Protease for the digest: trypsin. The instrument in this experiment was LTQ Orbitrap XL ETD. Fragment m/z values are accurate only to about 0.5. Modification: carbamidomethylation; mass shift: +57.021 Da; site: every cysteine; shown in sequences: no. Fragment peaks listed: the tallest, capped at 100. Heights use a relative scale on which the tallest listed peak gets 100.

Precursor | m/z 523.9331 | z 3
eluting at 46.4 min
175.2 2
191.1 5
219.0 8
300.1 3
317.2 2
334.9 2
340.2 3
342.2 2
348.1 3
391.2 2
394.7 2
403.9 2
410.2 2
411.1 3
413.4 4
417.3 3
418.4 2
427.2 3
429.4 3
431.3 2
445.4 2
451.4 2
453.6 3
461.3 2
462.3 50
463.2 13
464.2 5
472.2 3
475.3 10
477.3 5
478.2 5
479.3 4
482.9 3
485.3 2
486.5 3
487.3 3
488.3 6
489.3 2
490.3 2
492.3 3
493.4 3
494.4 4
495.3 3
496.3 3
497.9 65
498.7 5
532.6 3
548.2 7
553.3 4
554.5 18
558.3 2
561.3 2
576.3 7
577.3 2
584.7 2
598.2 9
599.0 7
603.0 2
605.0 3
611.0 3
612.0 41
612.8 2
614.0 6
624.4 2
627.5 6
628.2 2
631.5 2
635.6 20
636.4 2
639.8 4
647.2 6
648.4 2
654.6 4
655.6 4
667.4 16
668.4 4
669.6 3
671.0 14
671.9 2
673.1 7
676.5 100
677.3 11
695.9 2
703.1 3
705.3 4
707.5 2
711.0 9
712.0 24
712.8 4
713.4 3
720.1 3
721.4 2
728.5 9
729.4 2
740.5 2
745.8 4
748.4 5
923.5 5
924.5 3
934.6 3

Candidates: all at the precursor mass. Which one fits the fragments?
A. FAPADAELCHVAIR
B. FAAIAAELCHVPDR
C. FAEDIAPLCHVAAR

Select C (FAEDIAPLCHVAAR).

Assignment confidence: 99%
Peak assignments: 676.5 -> y12++ | 497.9 -> y9++ | 462.3 -> y8++ | 612.0 -> y11++ | 712.0 -> y13++ | 554.5 -> y10++ | 667.4 -> y12-H2O++ | 475.3 -> y13+++ | 219.0 -> b2 | 576.3 -> b5 | 647.2 -> b6 | 923.5 -> y8 | 553.3 -> y5 | 348.1 -> b3 | 924.5 -> y8 13C | 713.4 -> y6 | 175.2 -> y1 | 577.3 -> b5 13C | 317.2 -> y3